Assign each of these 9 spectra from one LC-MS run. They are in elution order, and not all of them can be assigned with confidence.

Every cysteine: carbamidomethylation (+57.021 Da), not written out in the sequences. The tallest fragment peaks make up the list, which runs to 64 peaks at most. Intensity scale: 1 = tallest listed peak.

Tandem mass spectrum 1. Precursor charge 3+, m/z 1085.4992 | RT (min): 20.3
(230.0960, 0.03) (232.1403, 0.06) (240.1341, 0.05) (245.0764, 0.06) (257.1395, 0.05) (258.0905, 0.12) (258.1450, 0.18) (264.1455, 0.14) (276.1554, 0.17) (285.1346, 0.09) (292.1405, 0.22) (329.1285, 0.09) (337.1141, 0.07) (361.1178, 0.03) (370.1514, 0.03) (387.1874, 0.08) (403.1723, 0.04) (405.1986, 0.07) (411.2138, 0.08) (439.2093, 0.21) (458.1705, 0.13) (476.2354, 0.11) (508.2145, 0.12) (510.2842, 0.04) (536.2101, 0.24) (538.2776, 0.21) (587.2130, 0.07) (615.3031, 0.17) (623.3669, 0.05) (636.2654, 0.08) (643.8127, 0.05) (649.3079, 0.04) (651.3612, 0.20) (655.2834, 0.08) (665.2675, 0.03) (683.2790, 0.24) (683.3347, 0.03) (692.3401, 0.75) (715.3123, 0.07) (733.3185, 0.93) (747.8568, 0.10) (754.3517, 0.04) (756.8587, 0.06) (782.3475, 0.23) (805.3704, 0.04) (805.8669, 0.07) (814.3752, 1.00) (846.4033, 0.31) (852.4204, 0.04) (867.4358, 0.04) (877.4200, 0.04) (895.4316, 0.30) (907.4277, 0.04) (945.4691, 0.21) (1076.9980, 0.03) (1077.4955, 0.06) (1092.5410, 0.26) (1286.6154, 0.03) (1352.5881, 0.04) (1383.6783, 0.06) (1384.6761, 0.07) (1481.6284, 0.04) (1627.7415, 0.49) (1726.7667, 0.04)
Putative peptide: unassigned

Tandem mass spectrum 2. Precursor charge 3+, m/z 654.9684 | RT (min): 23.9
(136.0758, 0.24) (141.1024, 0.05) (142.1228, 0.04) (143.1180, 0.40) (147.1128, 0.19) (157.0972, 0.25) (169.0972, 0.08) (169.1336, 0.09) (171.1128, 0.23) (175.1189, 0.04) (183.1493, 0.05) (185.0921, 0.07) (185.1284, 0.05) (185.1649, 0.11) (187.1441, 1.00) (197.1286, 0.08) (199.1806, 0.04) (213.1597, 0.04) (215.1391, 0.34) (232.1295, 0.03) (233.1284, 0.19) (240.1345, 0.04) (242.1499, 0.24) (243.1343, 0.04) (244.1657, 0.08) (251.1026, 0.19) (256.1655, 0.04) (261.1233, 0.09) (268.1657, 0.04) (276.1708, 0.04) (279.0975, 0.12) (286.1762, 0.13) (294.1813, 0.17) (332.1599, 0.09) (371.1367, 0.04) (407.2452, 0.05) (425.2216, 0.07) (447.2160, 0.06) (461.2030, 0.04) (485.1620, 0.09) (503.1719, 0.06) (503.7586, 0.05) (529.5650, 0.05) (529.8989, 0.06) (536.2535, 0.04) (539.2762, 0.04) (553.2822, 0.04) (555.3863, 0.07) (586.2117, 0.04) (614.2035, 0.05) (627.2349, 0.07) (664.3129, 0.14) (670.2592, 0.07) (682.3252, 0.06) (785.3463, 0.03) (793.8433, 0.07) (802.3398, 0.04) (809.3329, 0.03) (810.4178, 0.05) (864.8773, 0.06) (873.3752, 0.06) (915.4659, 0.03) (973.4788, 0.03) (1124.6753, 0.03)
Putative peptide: not identified

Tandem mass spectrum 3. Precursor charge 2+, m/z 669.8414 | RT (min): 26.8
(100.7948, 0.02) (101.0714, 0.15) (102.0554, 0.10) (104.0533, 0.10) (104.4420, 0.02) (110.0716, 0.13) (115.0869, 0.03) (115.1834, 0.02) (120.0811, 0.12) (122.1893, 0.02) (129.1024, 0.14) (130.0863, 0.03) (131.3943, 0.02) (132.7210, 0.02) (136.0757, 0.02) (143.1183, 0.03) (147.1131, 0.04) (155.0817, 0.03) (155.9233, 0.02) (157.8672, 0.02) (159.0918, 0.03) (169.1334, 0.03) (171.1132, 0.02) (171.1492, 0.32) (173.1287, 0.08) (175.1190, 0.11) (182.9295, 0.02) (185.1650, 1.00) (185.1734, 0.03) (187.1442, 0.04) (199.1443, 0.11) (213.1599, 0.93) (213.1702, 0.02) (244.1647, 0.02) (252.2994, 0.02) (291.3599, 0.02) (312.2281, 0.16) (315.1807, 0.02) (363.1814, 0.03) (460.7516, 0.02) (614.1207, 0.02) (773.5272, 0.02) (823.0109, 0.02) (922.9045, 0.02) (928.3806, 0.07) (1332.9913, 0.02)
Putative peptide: VIVVSDSFEGMR - possible, 40%; or something else - possible, 60%
Peaks accounted for:
ion	m/z
a2	185.1650
b2	213.1599
int(VV-CO)	171.1492
b3	312.2281
imm(F)	120.0811
y1	175.1190
int(VV)	199.1443
imm(E)	102.0554
imm(M)	104.0533
y8	928.3806
y3	363.1814

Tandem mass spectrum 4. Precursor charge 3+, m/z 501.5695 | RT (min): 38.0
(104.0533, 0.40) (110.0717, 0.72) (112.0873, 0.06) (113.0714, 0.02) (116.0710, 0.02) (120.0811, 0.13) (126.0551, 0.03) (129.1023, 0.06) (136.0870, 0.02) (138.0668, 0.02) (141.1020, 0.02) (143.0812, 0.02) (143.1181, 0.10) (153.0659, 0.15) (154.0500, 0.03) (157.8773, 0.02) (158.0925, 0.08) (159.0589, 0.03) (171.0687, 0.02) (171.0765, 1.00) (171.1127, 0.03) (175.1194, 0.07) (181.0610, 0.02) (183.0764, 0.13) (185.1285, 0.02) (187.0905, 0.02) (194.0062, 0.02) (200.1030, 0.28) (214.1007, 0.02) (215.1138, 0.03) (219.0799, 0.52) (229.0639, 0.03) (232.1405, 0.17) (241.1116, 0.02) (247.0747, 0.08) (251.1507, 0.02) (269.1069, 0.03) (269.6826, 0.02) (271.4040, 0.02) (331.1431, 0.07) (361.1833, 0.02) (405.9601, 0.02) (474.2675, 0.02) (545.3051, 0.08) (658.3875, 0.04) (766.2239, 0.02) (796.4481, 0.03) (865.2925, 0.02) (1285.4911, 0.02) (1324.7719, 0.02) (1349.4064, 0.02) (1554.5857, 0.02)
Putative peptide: DMAQMMHLALEGR - probable, 95%
Calculated monoisotopic mass: 1501.6840 Da
Precursor error: +1.8 ppm
Bonds covered: 7 of 12
Residues whose order the peaks leave open: D1-M2, A3-H7
Peaks accounted for:
ion	m/z
imm(H)	110.0717
a2	219.0799
imm(M)	104.0533
int(AQ)	200.1030
y2	232.1405
y1-NH3	158.0925
y5	545.3051
b2	247.0747
int(MAQ)	331.1431
y1	175.1194
imm(R-NH3)	112.0873
y6	658.3875
int(MH)	269.1069
y2-NH3	215.1138
b2-H2O	229.0639
int(HL)	251.1507
y3	361.1833
int(MH-CO)	241.1116
y4	474.2675
int(LA)	185.1285

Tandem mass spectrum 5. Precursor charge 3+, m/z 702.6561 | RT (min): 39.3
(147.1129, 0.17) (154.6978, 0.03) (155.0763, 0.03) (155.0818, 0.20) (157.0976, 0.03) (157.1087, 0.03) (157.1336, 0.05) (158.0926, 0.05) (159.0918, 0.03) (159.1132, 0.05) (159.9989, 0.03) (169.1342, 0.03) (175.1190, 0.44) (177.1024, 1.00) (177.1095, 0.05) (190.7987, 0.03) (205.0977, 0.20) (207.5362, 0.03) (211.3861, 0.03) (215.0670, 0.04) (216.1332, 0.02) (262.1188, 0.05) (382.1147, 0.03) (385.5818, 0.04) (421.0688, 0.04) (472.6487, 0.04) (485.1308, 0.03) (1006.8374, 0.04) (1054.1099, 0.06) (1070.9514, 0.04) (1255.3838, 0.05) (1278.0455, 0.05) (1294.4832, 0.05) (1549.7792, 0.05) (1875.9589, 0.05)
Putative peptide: none found

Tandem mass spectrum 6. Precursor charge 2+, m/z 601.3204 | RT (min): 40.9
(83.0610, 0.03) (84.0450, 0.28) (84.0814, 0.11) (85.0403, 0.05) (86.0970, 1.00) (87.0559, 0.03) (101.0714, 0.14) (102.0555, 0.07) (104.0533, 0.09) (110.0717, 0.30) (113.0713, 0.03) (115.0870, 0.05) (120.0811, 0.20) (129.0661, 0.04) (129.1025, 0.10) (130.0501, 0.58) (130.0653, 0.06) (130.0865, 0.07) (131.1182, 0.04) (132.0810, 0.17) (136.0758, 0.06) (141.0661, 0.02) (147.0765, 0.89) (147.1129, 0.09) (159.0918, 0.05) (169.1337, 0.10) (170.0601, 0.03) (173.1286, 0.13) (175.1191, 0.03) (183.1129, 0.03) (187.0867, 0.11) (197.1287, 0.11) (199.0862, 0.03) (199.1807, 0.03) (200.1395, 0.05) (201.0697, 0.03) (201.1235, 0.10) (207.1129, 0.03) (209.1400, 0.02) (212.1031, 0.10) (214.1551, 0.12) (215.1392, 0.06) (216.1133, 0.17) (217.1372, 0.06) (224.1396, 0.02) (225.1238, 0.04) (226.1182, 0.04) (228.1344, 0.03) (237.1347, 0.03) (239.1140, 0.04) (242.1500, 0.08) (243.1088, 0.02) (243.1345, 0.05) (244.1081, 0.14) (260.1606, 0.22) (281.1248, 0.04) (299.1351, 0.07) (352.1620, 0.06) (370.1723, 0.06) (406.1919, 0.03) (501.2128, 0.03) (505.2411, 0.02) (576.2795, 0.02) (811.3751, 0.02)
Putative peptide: unassigned

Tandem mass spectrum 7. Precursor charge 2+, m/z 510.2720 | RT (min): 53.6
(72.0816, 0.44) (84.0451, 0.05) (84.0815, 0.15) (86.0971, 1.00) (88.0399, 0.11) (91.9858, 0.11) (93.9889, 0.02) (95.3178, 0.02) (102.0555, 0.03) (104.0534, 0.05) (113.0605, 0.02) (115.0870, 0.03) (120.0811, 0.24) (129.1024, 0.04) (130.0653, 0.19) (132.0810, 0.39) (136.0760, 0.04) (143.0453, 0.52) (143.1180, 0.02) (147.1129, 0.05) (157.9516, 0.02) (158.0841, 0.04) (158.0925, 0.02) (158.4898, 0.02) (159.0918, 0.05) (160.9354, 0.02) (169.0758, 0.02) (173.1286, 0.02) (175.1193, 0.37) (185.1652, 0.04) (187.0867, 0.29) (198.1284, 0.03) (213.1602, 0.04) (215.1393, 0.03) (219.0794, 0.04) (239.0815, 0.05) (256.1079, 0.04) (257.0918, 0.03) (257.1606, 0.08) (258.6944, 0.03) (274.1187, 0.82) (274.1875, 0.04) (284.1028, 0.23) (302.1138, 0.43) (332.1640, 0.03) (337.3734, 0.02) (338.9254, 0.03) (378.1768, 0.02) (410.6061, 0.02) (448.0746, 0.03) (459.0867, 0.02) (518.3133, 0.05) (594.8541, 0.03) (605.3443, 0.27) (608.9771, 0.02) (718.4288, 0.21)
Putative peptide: DWLSMLVR - likely, 80%; or something else - unlikely, 20%
Peaks accounted for:
ion	m/z
imm(L/I)	86.0971
a2	274.1187
imm(V)	72.0816
b2	302.1138
y1	175.1193
y5	605.3443
b2-H2O	284.1028
y6	718.4288
a1	88.0399
y2-NH3	257.1606
imm(M)	104.0534
imm(W)	159.0918
y4	518.3133
int(SM)	219.0794
int(LV-CO)	185.1652
y2	274.1875
int(LV)	213.1602
int(LSM)	332.1640
y1-NH3	158.0925

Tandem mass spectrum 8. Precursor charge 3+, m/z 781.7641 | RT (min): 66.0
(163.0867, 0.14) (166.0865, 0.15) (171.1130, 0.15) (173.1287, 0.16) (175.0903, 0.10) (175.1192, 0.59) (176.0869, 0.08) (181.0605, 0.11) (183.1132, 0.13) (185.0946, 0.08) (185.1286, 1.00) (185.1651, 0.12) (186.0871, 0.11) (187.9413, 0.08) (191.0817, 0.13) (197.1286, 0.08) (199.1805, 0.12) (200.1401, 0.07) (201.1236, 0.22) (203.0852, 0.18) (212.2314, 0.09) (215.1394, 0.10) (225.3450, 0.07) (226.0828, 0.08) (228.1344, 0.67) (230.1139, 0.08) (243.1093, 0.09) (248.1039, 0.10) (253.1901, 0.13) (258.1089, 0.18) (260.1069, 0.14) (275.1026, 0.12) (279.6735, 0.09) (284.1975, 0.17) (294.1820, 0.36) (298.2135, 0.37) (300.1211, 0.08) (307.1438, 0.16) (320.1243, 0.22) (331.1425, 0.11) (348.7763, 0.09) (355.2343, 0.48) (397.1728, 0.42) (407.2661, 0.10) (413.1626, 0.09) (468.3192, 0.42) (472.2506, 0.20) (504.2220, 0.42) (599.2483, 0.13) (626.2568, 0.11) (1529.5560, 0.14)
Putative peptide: no reliable match

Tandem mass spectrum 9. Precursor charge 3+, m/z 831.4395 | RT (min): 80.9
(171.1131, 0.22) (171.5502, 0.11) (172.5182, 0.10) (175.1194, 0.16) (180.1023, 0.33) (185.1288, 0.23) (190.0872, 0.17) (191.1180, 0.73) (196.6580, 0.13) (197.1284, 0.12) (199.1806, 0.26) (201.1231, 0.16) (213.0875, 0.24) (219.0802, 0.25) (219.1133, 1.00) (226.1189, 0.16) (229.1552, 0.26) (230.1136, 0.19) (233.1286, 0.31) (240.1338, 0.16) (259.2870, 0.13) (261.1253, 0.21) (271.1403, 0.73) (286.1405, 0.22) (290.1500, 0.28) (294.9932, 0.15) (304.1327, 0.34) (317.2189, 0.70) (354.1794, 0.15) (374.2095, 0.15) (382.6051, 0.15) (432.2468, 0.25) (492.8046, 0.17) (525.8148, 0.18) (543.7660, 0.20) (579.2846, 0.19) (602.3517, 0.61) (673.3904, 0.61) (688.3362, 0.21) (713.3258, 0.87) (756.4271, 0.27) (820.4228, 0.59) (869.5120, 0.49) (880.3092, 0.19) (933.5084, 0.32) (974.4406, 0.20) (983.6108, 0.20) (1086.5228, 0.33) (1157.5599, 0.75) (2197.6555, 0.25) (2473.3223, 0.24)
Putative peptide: FPDPAANPYLAFAALLM(ox)AGLDGIK - probable, 90%
Calculated monoisotopic mass: 2491.2821 Da
Precursor error: +5.8 ppm
Bonds covered: 9 of 23
Residues whose order the peaks leave open: F1-N7, P8-L10, F12-L15, G19-L20, G22-K24
Peaks accounted for:
ion	m/z
b7	713.3258
b11	1157.5599
y3	317.2189
y7	673.3904
y6	602.3517
y8	820.4228
y9-CH4SO	869.5120
b10	1086.5228
y9	933.5084
int(AFA)	290.1500
y8-CH4SO	756.4271
y4	432.2468
int(GLD)	286.1405
int(PAA)	240.1338
int(PYL)	374.2095
int(PAAN)	354.1794

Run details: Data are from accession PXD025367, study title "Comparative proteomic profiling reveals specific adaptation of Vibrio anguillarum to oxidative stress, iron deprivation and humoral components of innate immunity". In terms of species, the sample is from Vibrio anguillarum. Protease used: trypsin. These are HCD spectra acquired on Q Exactive.